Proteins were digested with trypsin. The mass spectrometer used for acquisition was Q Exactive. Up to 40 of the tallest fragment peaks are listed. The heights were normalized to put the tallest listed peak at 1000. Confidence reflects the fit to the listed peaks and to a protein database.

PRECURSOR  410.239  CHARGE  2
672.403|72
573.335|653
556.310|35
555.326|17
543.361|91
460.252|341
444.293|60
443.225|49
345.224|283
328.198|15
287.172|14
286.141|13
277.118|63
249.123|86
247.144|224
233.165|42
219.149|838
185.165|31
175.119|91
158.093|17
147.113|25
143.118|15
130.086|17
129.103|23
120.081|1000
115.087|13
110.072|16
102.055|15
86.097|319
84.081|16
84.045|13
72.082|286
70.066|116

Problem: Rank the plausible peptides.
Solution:
* FVIDGIR: confident

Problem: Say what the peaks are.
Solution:
  72.082 V immonium
  86.097 L/I immonium
  120.081 F immonium
  158.093 y1-NH3
  175.119 y1
  219.149 a2
  247.144 b2
  286.141 IDG internal
  287.172 y5²⁺
  328.198 y3-NH3
  345.224 y3
  443.225 y4-NH3
  460.252 y4
  555.326 y5-H2O
  556.310 y5-NH3
  573.335 y5
  672.403 y6

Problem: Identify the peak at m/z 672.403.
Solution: For m/z 672.403, the assignment is y6: the last 6 residues (VIDGIR), charge 1+.